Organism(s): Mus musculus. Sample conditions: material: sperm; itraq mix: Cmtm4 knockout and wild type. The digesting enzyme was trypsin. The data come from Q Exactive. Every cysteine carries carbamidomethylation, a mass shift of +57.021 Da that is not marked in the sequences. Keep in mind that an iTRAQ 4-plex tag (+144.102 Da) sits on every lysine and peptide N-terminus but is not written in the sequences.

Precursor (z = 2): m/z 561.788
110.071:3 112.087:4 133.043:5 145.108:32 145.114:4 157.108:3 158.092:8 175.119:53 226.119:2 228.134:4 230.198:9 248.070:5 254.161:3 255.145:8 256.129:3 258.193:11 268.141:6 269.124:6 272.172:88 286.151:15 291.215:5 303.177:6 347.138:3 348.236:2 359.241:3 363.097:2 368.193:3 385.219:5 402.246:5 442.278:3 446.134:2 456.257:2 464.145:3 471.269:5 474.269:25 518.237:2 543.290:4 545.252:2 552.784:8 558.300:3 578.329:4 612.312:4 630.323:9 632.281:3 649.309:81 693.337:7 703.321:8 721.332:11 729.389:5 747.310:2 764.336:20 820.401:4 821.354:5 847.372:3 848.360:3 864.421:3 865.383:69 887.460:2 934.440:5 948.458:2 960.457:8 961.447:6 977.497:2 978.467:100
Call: LTDSCVQR
Confidence: 0.99
Bonds covered: 6 of 7 | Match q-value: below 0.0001 | Protein match: Iron-sulfur cluster assembly 2 homolog, mitochondrial (Isca2, Q9DCB8) | Order not shown by the fragments: S4-C5
Fragment annotation: y1+ (175.119), y2+ (303.177), y3+ (402.246), y5+ (649.309), y6+ (764.336), y7+ (865.383), b1+ (258.193), b2+ (359.241), b3+ (474.269), b5+ (721.332), b6+ (820.401), b7+ (948.458), y1-H2O+ (157.108), y1-NH3+ (158.092), y2-NH3+ (286.151), y3-NH3+ (385.219), y4-NH3+ (545.252), y5-NH3+ (632.281), y6-NH3+ (747.310), y7-H2O+ (847.372), y7-NH3+ (848.360), b3-H2O+ (456.257), b4-H2O+ (543.290), b5-H2O+ (703.321), a1+ (230.198), a5+ (693.337), precursor-H2O++ (552.784), internal VQ (228.134), internal SC (248.070), internal SCV (347.138), internal DSC (363.097), internal TDSC (464.145), immonium R-NH3 (112.087), immonium C(cam) (133.043), cleaved tag (145.108)